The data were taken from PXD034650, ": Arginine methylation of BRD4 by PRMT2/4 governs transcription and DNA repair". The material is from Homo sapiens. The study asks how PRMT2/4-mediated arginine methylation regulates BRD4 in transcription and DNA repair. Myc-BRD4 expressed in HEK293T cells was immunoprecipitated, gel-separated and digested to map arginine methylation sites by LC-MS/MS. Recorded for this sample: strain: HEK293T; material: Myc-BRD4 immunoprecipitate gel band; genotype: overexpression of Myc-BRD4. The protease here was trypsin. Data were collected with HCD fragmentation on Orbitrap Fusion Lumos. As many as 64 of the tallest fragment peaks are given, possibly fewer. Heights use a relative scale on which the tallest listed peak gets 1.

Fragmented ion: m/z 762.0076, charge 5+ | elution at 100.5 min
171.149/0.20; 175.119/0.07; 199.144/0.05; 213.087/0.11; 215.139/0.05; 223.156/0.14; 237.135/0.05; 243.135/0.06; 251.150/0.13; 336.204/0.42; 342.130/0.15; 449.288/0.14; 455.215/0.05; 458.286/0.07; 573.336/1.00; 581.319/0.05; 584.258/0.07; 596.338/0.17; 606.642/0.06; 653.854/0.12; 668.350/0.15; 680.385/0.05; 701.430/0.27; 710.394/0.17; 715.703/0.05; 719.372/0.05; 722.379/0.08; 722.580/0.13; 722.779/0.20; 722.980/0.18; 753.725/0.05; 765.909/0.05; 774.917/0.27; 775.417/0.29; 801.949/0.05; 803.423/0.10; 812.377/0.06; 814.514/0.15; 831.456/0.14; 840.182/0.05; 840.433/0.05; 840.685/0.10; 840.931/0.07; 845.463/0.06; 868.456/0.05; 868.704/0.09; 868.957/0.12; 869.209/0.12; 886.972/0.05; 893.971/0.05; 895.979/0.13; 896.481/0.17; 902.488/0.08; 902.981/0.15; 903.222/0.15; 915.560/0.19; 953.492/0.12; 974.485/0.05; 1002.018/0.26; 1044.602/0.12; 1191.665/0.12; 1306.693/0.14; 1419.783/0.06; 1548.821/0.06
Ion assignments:
| m/z | ion |
|---|---|
| 175.12 | y1 +R |
| 573.34 | y5 |
| 701.43 | y6 +K |
| 814.51 | y7 +L |
| 915.56 | y8 +T |
| 458.29 | y8++ |
| 1044.60 | y9 +E |
| 1191.67 | y10 +F |
| 596.34 | y10++ |
| 1306.69 | y11 +D |
| 653.85 | y11++ |
| 1419.78 | y12 +I |
| 710.39 | y12++ |
| 1548.82 | y13 +E |
| 774.92 | y13++ |
| 831.46 | y14++ +I |
| 895.98 | y15++ +E |
| 953.49 | y16++ +D |
| 1002.02 | y17++ +P |
| 668.35 | y17+++ |
| 722.38 | y31^5 |
| 199.14 | b2 +VV |
| 336.20 | b3 +H |
| 449.29 | b4 +I |
| 680.39 | b12++ |
| 801.95 | b14++ +KN[+0.9840] |
| 845.46 | b15++ +S |
| 902.49 | b16++ +N |
| 715.70 | b19+++ +PDE |
| 765.91 | y13-H2O++ |
| 886.97 | y15-H2O++ |
| 893.97 | b16-NH3++ |
| 171.15 | a2 |
| 213.09 | internal-PD |
| 215.14 | internal-TL |
| 223.16 | internal-HI-CO |
| 237.14 | internal-VH |
| 243.14 | internal-EI |
| 251.15 | internal-HI |
| 342.13 | internal-PDE |
| 455.22 | internal-PDEI |
| 584.26 | internal-PDEIE |
| 722.58 | y31^5 isotope |
| 722.78 | y31^5 2nd isotope |
| 722.98 | y31^5 3rd isotope |
| 775.42 | y13++ isotope |
| 896.48 | y15++ isotope |
Best candidate: VVHIIQSREPSLKN[+0.9840]SNPDEIEIDFETLKPSTLR (more likely than not); else VVHIIQ[+0.9840]SREPSLKNSNPDEIEIDFETLKPSTLR (less likely)
The peaks do not settle the modification site.
Protein: Bromodomain-containing protein 4 (BRD4, O60885) | Residues: 633-665